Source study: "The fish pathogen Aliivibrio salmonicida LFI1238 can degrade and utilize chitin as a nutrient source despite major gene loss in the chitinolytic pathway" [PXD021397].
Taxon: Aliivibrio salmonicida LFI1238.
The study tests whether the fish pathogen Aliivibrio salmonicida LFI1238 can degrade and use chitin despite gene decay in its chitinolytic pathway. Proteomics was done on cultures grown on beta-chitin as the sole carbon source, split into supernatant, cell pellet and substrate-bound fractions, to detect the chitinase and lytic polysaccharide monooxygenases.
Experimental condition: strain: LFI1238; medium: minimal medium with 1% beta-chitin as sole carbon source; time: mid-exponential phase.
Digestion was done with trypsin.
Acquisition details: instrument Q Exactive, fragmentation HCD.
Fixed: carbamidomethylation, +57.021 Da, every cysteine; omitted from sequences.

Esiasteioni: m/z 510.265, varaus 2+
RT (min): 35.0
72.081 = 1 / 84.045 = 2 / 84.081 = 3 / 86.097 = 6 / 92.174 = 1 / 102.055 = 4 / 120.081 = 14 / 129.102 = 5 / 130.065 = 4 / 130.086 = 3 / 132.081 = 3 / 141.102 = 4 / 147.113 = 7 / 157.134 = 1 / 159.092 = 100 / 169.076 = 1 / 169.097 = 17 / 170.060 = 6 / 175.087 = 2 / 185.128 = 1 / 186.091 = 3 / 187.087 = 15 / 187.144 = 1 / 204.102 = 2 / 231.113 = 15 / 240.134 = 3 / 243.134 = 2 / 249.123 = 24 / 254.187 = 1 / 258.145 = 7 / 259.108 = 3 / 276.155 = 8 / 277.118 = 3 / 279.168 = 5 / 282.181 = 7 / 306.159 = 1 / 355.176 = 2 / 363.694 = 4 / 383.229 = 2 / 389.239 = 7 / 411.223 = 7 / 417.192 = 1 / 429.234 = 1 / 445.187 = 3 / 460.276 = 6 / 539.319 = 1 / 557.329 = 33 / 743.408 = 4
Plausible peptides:
- EFWPAIEK [99%]
Cleavages seen: 6 of 7; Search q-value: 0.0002; Species: Aliivibrio salmonicida; Neutral mass: 1018.515 Da; Order not shown by the fragments: E1-F2
Peaks accounted for:
ion	m/z
y1	147.113
y2	276.155
y3	389.239
y4	460.276
y5	557.329
y5 2+	279.168
y6	743.408
b2	277.118
y1-H2O	129.102
y1-NH3	130.086
y2-H2O	258.145
y5-H2O	539.319
y6-NH3 2+	363.694
b2-H2O	259.108
b3-H2O	445.187
a1	102.055
a2	249.123
int(PA-CO)	141.102
int(AI-CO)	157.134
int(PA)	169.097
int(AI)	185.128
int(IE)	243.134
int(PAI)	282.181
int(WPA)	355.176
int(PAIE)	411.223
imm E-H2O	84.045
imm K-NH3	84.081
imm L/I	86.097
imm F	120.081
imm W	159.092